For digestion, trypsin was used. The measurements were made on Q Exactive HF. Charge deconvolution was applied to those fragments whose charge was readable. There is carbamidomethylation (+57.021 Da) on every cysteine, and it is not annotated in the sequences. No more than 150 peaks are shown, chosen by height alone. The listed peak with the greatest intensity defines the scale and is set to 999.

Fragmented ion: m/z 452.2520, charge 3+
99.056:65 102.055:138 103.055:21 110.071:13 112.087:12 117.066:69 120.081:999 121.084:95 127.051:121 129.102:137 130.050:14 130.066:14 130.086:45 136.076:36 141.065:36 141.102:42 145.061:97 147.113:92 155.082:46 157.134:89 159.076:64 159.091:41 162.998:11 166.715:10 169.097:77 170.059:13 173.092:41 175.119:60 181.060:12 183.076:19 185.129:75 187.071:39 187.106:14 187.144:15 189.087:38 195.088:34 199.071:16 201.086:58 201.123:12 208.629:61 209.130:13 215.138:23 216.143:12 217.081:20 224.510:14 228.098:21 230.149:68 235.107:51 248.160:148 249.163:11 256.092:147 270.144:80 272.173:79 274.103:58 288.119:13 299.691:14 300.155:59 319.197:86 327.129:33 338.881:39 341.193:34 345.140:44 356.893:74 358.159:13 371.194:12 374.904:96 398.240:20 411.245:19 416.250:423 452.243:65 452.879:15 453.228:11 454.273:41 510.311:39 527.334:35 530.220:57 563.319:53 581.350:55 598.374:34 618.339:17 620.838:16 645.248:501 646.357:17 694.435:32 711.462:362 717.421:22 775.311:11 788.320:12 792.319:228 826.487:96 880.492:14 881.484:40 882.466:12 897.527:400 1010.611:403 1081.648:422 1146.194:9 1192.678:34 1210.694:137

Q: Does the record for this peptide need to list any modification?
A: No modification to report.

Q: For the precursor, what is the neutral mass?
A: Neutral mass = 3 × (m/z − 1.00728) = 1353.734 Da.

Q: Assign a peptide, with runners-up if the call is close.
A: GSEALADLAVRPR (prob. 0.99)

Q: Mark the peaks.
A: 175.119 [y1] | 272.173 [y2] | 598.374 [y5] | 299.691 [y5++] | 711.462 [y6] | 826.487 [y7] | 897.527 [y8] | 1010.611 [y9] | 1081.648 [y10] | 1210.694 [y11] | 145.061 [b2] | 274.103 [b3] | 345.140 [b4] | 411.245 [y3-NH3] | 510.311 [y4-NH3] | 581.350 [y5-NH3] | 694.435 [y6-NH3] | 880.492 [y8-NH3] | 1192.678 [y11-H2O] | 127.051 [b2-H2O] | 256.092 [b3-H2O] | 327.129 [b4-H2O] | 117.066 [a2] | 288.119 [internal-SEA] | 300.155 [internal-LAD] | 371.194 [internal-ALAD] | 102.055 [imm E] | 112.087 [imm R-NH3]

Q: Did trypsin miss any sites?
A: No.

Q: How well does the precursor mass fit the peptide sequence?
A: The calculated value is m/z 452.2528, and the resulting error is -1.7 ppm.

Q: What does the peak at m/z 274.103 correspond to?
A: m/z 274.103 corresponds to b3, i.e. the first 3 residues (GSE), charge 1+.

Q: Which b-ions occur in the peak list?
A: b2, b3 and b4.